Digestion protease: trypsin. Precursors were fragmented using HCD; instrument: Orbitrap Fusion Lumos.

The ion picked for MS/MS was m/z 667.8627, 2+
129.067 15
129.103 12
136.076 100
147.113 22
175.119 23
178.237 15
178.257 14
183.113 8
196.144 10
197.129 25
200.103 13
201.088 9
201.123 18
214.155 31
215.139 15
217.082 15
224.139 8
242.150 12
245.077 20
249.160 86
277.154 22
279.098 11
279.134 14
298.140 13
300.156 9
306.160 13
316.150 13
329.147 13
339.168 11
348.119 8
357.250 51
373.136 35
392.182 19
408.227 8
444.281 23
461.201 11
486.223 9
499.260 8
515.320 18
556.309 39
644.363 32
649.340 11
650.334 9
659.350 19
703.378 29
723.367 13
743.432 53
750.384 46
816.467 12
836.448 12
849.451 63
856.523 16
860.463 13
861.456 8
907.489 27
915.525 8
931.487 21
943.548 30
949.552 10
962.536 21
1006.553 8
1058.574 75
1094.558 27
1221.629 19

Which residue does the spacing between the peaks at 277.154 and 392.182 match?
The spacing of 115.028 matches aspartate (D), whose residue mass is 115.027.

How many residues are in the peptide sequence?
Length: 12 residues.

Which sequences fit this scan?
1. LYDSLVEASPLK | 99%

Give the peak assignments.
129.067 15 unknown
129.103 12 y1-H2O
136.076 100 Imm-Y
147.113 22 y1
175.119 23 unknown
178.237 15 unknown
178.257 14 unknown
183.113 8 int(SL-H2O)
196.144 10 unknown
197.129 25 unknown
200.103 13 unknown
201.088 9 int(EA)
201.123 18 int(SL)
214.155 31 unknown
215.139 15 unknown
217.082 15 unknown
224.139 8 unknown
242.150 12 unknown
245.077 20 unknown
249.160 86 a2
277.154 22 b2
279.098 11 int(YD)
279.134 14 unknown
298.140 13 int(DSL-H2O)
300.156 9 int(VEA)
306.160 13 unknown
316.150 13 int(DSL)
329.147 13 unknown
339.168 11 unknown
348.119 8 unknown
357.250 51 y3
373.136 35 unknown
392.182 19 b3
408.227 8 unknown
444.281 23 y4
461.201 11 b4-H2O
486.223 9 unknown
499.260 8 unknown
515.320 18 y5
556.309 39 unknown
644.363 32 y6
649.340 11 unknown
650.334 9 unknown
659.350 19 prec-NH3 2+
703.378 29 unknown
723.367 13 unknown
743.432 53 y7
750.384 46 unknown
816.467 12 unknown
836.448 12 unknown
849.451 63 unknown
856.523 16 y8
860.463 13 unknown
861.456 8 unknown
907.489 27 unknown
915.525 8 unknown
931.487 21 unknown
943.548 30 y9
949.552 10 unknown
962.536 21 unknown
1006.553 8 unknown
1058.574 75 y10
1094.558 27 unknown
1221.629 19 y11

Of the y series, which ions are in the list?
y1, y3, y4, y5, y6, y7, y8, y9, y10 and y11.

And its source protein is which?
3-isopropylmalate dehydrogenase (leuB, Q2RGA0), residues 110 to 121 (shared; other genes: 1).